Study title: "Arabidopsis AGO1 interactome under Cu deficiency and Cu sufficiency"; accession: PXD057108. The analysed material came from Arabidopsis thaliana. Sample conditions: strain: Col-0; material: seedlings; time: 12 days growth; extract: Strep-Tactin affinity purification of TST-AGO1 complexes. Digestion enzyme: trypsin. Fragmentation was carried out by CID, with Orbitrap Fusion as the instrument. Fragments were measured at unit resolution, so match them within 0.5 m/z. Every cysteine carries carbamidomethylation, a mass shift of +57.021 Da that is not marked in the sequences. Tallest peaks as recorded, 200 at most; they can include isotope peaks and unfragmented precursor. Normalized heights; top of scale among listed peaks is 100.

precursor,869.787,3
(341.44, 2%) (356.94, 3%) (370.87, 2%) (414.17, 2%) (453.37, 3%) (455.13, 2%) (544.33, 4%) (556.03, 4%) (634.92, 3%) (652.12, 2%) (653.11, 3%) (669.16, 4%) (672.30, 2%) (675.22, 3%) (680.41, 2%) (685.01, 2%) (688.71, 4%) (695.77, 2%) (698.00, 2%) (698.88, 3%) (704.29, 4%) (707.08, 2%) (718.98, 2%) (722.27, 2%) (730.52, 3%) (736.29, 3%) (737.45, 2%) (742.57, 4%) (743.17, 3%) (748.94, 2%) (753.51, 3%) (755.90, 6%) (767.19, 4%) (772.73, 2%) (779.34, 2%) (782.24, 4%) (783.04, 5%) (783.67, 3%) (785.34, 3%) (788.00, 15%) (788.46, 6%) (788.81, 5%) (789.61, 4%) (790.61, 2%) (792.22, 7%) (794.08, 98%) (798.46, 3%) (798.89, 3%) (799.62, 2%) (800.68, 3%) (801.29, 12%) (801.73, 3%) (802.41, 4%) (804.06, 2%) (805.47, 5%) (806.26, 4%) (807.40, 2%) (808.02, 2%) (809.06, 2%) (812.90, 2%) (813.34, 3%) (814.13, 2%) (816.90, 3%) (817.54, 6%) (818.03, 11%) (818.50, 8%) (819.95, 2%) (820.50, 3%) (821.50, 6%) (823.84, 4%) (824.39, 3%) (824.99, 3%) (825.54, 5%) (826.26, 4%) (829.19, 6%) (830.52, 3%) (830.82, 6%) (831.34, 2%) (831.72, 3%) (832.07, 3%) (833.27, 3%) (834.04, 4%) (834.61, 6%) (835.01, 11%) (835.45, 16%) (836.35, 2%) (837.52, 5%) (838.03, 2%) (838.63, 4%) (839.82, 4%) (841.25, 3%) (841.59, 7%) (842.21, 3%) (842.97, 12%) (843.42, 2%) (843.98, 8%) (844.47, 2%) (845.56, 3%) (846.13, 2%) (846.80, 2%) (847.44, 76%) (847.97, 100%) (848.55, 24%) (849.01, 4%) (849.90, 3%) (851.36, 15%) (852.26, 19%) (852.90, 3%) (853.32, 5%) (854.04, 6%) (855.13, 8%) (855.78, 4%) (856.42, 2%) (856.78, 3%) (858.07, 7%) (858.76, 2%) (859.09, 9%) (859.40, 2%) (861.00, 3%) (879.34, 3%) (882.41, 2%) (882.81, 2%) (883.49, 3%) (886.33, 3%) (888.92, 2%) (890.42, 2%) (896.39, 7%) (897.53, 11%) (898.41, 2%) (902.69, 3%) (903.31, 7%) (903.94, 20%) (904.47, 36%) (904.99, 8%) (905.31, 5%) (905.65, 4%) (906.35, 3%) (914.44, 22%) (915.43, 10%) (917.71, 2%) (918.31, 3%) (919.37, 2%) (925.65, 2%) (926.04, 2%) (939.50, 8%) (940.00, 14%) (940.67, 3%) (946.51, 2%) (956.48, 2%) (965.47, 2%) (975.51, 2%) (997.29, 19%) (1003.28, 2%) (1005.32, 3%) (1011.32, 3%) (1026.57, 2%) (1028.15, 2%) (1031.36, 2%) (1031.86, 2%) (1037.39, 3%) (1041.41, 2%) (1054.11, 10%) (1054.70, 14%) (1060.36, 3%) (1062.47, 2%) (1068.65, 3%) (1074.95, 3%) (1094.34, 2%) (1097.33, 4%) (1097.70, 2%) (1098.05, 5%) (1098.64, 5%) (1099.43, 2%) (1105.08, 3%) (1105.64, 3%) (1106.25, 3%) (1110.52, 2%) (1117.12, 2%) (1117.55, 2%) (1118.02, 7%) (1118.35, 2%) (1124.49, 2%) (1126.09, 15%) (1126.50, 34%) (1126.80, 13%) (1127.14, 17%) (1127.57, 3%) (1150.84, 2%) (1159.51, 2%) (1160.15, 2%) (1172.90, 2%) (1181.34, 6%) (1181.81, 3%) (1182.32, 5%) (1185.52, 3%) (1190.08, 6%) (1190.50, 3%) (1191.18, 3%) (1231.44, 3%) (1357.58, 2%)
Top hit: DIQGSDNAIPLSPQWLLSKPGENK
Confidence: 90%
Calculated monoisotopic mass: 2606.3340 Da
Matched intensity: 27%
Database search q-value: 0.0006
Precursor neutral mass: 2606.339 Da
Identified fragments: b4 = 414.17 | y5 = 544.33 | y22^3 = 794.08 | b8 = 801.29 | y15^2 = 847.44 | b9-NH3 = 897.53 | b9-NH3 M+1 = 898.41 | y16^2 = 904.47 | b9 = 914.44 | b9 M+1 = 915.43 | y17^2 = 940.00 | y19^2 = 1054.11 | b11 = 1124.49 | y21^2 = 1126.50